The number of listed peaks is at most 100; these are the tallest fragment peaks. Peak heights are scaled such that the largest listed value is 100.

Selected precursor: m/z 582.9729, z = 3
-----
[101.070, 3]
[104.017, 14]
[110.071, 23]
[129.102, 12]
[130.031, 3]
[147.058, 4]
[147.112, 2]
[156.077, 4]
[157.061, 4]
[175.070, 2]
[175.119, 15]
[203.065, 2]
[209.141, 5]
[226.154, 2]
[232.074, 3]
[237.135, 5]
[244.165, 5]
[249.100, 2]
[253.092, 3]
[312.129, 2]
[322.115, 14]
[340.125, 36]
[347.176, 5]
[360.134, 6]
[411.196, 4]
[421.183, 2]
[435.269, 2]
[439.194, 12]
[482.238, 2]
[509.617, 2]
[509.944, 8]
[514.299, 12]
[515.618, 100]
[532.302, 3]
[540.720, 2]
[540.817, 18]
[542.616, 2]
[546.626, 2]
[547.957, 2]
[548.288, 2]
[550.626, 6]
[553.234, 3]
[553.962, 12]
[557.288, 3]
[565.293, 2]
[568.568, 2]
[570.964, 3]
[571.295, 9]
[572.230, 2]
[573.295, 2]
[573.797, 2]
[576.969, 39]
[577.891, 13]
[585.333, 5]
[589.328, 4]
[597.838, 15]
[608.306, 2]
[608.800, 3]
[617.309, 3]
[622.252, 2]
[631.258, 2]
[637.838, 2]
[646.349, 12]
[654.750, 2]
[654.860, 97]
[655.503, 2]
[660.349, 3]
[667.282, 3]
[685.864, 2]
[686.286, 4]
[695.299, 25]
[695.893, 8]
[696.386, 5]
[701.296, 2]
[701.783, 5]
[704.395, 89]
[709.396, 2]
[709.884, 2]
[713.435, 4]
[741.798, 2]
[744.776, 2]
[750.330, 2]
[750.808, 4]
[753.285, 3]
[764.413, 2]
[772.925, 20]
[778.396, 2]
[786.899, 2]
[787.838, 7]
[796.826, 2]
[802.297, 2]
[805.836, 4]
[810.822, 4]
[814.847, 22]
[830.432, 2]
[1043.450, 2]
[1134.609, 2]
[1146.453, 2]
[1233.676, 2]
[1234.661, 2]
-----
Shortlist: {"SDHVNNPNRKAPLER": "99%"}
Modified residues: none
Precursor mass error: +2.7 ppm
Cleavages seen: 11 of 14
Residues the ladder does not order: P7-N8, P12-E14
Peak labels: immonium H = 110.071 | a2 = 175.070 | y1 = 175.119 | b2 = 203.065 | int. HV-CO = 209.141 | int. HV = 237.135 | int. DH = 253.092 | a3 = 312.129 | b3-H2O = 322.115 | b3 = 340.125 | a4 = 411.196 | b4-H2O = 421.183 | y7 2+ = 435.269 | b4 = 439.194 | y4 = 514.299 | y13 3+ = 515.618 | y9-NH3 2+ = 532.302 | y9 2+ = 540.817 | b5 = 553.234 | y14 3+ = 553.962 | precursor-H2O 3+ = 576.969 | y5 = 585.333 | y10-NH3 2+ = 589.328 | y10 2+ = 597.838 | b11-H2O 2+ = 608.306 | b11-NH3 2+ = 608.800 | b11 2+ = 617.309 | y11-NH3 2+ = 646.349 | y11 2+ = 654.860 | b6 = 667.282 | y12 2+ = 704.395 | y6 = 713.435 | y13-NH3 2+ = 764.413 | y13 2+ = 772.925 | b14 2+ = 786.899 | y14 2+ = 830.432

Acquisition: Source organism: Akkermansia muciniphila ATCC BAA-835. Experimental condition: strain: MucT (ATCC BAA-835); material: cells; medium: basal medium; treatment: vehicle control; time: 12 h. Cleaved with trypsin. Mass spectrometer: Orbitrap Exploris 480. Fragmentation method: HCD.